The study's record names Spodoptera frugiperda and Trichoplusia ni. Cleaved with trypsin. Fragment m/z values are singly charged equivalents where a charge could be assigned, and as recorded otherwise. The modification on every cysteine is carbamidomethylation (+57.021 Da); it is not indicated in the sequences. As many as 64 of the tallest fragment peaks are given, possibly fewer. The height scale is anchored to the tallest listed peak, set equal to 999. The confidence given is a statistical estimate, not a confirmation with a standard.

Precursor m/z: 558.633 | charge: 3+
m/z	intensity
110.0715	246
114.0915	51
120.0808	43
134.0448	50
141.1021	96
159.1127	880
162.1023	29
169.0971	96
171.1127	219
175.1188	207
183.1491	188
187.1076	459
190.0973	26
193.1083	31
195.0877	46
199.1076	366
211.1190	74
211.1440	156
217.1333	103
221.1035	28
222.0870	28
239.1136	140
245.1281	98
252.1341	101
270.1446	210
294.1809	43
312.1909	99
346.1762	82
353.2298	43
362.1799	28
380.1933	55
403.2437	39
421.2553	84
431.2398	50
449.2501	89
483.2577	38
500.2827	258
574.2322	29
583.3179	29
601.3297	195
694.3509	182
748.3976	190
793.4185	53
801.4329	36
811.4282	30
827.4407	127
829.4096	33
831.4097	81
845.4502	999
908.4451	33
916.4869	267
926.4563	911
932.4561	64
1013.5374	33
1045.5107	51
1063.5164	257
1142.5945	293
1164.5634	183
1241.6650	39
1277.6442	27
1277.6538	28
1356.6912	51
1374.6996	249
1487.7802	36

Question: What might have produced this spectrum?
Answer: {"SVIPLTHPVRPEDVD": "confident"}

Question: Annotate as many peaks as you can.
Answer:
134.0448  y1
574.2322  y5
829.4096  y7
926.4563  y8
1063.5164  y9
1164.5634  y10
1277.6442  y11
1374.6996  y12
1487.7802  y13
187.1076  b2
908.4451  y8-H2O
1045.5107  y9-H2O
1356.6912  y12-H2O
169.0971  b2-H2O
159.1127  a2
294.1809  internal PLT-H2O
312.1909  internal PLT
353.2298  internal PVR
449.2501  internal PLTH
694.3509  internal PVRPED
110.0715  imm. H

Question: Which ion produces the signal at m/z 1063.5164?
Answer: m/z 1063.5164 is identified as y9, representing the last 9 residues (HPVRPEDVD), charge 1+.

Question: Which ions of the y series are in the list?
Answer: y1, y5, y7, y8, y9, y10, y11, y12 and y13.

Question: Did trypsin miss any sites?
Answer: Count: 0.

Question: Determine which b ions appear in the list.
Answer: b2.